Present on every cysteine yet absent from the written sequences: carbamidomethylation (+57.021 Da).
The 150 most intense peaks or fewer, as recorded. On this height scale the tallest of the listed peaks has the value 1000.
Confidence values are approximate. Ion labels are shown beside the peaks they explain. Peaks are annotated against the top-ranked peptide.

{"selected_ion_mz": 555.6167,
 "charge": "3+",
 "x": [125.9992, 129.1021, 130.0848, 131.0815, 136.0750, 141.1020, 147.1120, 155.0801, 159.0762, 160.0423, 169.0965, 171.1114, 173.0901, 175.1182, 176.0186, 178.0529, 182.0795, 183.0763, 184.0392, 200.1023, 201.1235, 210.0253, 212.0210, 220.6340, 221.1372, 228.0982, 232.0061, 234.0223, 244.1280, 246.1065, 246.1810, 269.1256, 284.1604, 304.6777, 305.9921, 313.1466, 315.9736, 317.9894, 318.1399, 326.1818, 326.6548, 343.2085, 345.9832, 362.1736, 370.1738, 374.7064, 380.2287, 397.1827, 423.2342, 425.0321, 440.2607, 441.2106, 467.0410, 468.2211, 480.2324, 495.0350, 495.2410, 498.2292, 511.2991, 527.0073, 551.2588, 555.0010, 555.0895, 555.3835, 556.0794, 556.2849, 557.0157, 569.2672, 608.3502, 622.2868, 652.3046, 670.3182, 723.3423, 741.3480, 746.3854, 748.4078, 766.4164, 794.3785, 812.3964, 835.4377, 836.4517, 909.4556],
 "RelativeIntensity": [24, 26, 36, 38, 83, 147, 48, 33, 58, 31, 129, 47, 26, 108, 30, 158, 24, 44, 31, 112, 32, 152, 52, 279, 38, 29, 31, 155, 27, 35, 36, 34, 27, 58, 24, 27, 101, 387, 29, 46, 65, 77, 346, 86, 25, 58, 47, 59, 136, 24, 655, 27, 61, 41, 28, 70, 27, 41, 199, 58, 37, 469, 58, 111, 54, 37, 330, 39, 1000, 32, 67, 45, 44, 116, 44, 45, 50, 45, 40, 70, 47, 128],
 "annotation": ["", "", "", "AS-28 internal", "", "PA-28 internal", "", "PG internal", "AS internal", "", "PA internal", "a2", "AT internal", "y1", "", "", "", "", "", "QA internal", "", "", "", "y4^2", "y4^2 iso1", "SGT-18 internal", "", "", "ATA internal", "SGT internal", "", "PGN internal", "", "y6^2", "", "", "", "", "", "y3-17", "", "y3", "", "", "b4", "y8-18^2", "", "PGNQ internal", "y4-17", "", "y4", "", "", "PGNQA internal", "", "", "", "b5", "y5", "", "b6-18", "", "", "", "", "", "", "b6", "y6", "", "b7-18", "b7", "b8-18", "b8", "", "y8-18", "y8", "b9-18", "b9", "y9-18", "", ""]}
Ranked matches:
1. TPGNQATAASGTPAPPAR, probability 99%
Mods: none
Precursor error: +0.3 ppm
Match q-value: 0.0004

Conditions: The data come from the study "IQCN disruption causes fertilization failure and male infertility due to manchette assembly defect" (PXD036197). Derived from Mus musculus. Sample details: strain: C57BL/6J; material: testis; time: 8 weeks of age; extract: calmodulin immunoprecipitation eluate. The proteins were cleaved with trypsin. The instrument used was Q Exactive HF. Fragment m/z values are singly charged equivalents where a charge could be assigned, and as recorded otherwise.